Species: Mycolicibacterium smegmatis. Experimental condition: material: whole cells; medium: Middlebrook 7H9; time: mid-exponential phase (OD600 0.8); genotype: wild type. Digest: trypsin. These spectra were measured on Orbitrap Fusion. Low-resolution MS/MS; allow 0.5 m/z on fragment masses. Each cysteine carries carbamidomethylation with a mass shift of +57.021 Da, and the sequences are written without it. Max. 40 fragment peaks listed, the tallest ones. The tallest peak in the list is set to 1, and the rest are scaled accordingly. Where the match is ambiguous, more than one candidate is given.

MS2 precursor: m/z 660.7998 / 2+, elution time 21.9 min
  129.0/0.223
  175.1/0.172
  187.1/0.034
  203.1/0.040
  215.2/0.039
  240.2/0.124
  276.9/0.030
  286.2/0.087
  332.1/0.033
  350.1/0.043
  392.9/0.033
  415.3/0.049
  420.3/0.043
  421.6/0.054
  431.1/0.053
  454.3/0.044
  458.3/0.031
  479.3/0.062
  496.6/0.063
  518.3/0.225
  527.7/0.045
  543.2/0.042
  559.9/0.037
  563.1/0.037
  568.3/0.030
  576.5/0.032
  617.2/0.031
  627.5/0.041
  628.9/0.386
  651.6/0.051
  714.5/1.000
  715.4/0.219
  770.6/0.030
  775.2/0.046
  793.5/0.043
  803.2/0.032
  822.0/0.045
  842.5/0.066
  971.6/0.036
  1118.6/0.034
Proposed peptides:
1. SDM(+15.99)EKPVPMDR, 99%
Mods: oxidation on M3 | Theoretical neutral mass: 1319.5850 Da | Share of listed intensity explained: 51% | Bonds covered: 5 of 10 | Neutral mass: 1319.585 Da
Peak labels: 714.5 [y6+], 518.3 [y4+], 715.4 [y6+ iso1], 175.1 [y1+ or a2+], 842.5 [y7+], 479.3 [b4+], 350.1 [b3+], 203.1 [b2+], 559.9 [y9++], 971.6 [y8+], 332.1 [b3-H2O+]